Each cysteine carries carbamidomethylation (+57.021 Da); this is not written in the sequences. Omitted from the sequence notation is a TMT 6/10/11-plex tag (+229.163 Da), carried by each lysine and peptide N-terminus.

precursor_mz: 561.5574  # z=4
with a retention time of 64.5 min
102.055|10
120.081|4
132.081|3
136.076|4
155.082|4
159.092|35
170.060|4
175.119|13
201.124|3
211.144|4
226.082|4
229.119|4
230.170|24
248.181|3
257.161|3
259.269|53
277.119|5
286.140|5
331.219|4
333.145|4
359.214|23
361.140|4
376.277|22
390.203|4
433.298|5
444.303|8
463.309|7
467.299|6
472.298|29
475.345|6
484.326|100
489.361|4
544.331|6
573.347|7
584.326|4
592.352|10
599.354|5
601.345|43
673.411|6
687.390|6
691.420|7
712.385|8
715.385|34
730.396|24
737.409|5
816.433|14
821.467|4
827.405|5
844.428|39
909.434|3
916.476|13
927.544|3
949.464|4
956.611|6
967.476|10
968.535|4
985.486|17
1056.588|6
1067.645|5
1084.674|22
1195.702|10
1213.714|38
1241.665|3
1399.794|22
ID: EIENEWEQKDPLVR, 0.99
Precursor mass error: +0.2 ppm
Source protein: Pyruvate dehydrogenase E1 component subunit alpha (pdhA, P21881)
Protein's organism: Bacillus subtilis
Measured neutral mass: 2242.200 Da
Explained peaks:
484.326  y4
601.345  b3
844.428  b5
1213.714  y8
159.092  immonium W
715.385  b4
472.298  b2
730.396  internal EQKD
230.170  cleaved tag
359.214  b1
1399.794  y9
1084.674  y7
816.433  a5
175.119  y1
102.055  immonium E
1195.702  y8-H2O
444.303  a2
573.347  a3
467.299  y4-NH3
956.611  y6
687.390  a4
827.405  b5-NH3
1067.645  y7-NH3
599.354  y5
331.219  a1
211.144  internal PL
257.161  y2-NH3

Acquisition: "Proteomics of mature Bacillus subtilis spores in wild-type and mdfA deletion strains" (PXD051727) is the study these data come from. In terms of species, the sample is from Bacillus subtilis PY79. Sample details: strain: PY79; material: mature spores; extract: high pH reversed-phase peptide fraction; fraction: 1. Proteolysis was carried out with trypsin. Spectrometer: Orbitrap Fusion.